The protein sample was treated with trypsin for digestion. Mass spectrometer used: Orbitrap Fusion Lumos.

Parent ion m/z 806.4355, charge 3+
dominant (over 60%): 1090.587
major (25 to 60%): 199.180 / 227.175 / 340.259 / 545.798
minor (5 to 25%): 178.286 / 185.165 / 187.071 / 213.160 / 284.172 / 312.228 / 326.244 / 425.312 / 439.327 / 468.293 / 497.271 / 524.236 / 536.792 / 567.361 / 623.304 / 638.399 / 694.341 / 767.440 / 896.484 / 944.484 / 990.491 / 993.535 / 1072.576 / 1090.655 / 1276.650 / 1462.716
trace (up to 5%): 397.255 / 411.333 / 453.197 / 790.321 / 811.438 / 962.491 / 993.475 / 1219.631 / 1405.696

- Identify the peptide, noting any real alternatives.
  - LLIVVTSTQGEGEPPEEAVALHK (confident)

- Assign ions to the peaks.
  y2 +HK (284.17) | y3 +L (397.26) | y4 +A (468.29) | y5 +V (567.36) | y6 +A (638.40) | y7 +E (767.44) | y8 +E (896.48) | y9 +P (993.54) | y9++ (497.27) | y10 +P (1090.59) | y10++ (545.80) | y11 +E (1219.63) | y12 +G (1276.65) | y13 +E (1405.70) | y14 +G (1462.72) | b2 +LL (227.18) | b3 +I (340.26) | b4 +V (439.33) | y10-H2O (1072.58) | y10-H2O++ (536.79) | y13-H2O++ (694.34) | a2 (199.18) | a4 (411.33) | internal-IV-CO (185.17) | internal-GE (187.07) | internal-IV (213.16) | internal-IVV (312.23) | internal-LIV (326.24) | internal-LIVV (425.31) | internal-EPPE (453.20) | internal-PPEEA (524.24) | internal-PPEEAV (623.30)

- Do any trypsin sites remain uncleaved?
  There are none.